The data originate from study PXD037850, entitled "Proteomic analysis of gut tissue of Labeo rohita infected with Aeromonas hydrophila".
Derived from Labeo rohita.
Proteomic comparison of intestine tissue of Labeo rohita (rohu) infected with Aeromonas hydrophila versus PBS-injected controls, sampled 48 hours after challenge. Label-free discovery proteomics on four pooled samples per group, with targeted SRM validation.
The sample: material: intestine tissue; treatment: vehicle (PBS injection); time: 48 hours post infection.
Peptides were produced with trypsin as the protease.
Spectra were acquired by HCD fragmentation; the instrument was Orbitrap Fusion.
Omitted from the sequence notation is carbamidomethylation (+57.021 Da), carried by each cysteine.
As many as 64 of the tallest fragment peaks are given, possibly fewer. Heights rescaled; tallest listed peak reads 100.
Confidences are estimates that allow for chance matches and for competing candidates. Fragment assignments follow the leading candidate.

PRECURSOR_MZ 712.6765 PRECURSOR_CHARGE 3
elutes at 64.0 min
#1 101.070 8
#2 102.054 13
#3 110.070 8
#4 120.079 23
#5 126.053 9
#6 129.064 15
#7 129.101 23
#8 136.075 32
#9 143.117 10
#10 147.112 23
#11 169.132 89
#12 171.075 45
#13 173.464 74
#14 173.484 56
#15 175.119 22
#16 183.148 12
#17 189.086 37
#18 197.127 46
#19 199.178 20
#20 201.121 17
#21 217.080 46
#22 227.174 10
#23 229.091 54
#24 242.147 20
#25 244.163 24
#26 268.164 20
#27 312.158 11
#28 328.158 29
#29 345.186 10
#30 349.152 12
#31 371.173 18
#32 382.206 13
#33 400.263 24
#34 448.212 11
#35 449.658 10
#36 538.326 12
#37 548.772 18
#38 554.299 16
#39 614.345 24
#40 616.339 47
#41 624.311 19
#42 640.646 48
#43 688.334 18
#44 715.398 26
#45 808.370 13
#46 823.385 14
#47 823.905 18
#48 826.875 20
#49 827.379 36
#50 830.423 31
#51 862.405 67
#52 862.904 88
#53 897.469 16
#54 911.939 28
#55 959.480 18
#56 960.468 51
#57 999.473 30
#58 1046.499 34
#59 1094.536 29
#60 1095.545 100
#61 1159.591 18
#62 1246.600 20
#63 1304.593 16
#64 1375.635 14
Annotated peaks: 147.112 y(1)+ +K, 244.163 y(2)+ +P, 400.263 y(3)+ +R, 616.339 y(5)+ +TD, 715.398 y(6)+ +V, 830.423 y(7)+ +D, 959.480 y(8)+ +E, 1046.499 y(9)+ +S, 1159.591 y(10)+ +L, 1246.600 y(11)+ +S, 1375.635 y(12)+ +E, 688.334 y(12)++, 826.875 y(14)++ +NY, 862.405 y(15)++ +A, 911.939 y(16)++ +V, 960.468 y(17)++ +P, 640.646 y(17)+++, 217.080 b(2)+ +TD, 129.101 y(1)-H2O+, 189.086 a(2)+, 268.164 internal-PVA, 382.206 internal-PVAN, 102.054 imm E, 136.075 imm Y, 827.379 y(14)++ 13C, 862.904 y(15)++ 13C
Candidate sequences:
  TDPVANYESLSEDVTDRPK (confident)
Modified residues: none
Formula: C90H142N24O36
Precursor mass error: +2.7 ppm
Intensity explained: 46%
Backbone bonds with an ion: 15 of 18
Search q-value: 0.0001
Precursor neutral mass: 2135.008 Da
Order taken from the database: T1-D2, N6-Y7, T15-D16